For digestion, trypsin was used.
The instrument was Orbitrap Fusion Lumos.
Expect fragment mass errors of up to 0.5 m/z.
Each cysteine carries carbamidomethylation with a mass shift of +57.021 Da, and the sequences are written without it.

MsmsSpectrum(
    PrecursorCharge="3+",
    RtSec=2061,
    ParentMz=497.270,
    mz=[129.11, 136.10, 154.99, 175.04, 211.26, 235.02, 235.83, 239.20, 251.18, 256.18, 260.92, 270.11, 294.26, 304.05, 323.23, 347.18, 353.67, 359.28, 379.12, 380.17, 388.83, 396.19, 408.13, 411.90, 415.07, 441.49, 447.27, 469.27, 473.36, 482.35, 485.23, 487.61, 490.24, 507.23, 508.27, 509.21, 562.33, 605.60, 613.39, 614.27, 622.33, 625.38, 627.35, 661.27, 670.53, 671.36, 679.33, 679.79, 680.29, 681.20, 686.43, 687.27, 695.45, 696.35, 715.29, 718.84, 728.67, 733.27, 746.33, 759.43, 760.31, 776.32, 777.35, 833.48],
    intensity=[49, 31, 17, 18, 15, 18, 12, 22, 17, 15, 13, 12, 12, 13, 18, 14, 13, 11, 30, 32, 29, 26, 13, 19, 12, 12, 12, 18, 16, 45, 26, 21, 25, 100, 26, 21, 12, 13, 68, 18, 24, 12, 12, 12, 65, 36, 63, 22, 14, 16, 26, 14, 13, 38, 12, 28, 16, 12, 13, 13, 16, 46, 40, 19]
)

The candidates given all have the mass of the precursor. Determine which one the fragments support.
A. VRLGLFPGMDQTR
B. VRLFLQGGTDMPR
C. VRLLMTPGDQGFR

Candidate C.

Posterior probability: 99%
Matched peaks:
175.04,y1
239.20,b2-NH3
256.18,b2
379.12,y3
388.83,y7^2
482.35,b4
490.24,y4-NH3
507.23,y4
508.27,y4 iso1
613.39,b5
614.27,b5 iso1
622.33,y5
679.33,y6
696.35,y12^2
776.32,y7